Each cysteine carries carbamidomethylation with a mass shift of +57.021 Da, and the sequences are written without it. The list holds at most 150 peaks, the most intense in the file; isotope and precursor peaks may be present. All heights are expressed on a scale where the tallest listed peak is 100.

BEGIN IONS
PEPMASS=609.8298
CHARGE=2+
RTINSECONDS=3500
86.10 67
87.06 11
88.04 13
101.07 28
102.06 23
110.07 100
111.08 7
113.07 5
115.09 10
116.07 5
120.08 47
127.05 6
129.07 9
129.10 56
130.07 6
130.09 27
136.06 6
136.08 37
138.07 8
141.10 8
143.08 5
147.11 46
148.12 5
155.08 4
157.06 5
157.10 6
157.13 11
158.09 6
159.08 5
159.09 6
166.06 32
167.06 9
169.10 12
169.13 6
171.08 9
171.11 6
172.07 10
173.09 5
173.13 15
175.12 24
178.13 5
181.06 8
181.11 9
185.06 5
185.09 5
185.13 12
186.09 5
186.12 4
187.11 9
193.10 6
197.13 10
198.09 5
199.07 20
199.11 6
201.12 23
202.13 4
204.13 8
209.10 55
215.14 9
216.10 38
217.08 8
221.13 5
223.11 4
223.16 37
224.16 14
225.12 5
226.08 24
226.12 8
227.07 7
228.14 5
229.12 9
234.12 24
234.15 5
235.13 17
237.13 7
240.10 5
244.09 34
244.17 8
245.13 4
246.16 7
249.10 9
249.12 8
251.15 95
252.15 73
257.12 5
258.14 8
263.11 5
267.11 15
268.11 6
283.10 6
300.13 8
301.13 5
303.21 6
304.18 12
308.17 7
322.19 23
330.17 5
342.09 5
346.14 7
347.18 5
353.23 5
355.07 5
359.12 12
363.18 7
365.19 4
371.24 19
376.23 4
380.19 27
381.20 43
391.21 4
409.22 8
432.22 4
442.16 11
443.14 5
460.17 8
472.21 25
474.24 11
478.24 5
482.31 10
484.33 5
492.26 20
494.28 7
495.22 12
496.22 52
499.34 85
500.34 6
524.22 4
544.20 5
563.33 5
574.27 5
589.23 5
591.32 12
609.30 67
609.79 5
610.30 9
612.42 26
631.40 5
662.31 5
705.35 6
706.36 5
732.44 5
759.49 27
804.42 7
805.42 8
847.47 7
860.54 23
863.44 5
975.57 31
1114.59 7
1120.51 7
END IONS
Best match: NEDTFIPVRK, very strong
Molecular formula: C54H87N15O17; Precursor error: +3.8 ppm; Bond coverage: 7 of 9; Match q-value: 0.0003; Residues the ladder does not order: N1-E2, P7-V8
Labelled peaks: 86.10 immonium L/I, 87.06 a1, 88.04 immonium D, 102.06 immonium E, 120.08 immonium F, 129.10 y1-H2O, 130.09 y1-NH3, 147.11 y1, 148.12 y1 isotope, 216.10 a2, 226.08 b2-H2O, 227.07 b2-NH3, 244.09 b2, 303.21 y2, 342.09 b3-NH3, 353.23 internal PVR, 359.12 b3, 442.16 b4-H2O, 443.14 b4-NH3, 460.17 b4, 482.31 y4-NH3, 499.34 y4, 500.34 y4 isotope, 589.23 b5-H2O, 612.42 y5, 759.49 y6, 860.54 y7, 975.57 y8

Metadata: The study's record names Caenorhabditis elegans and Homo sapiens. Protein digestion was performed with trypsin. The peptide ions were fragmented by HCD; the mass spectrometer was Q Exactive HF.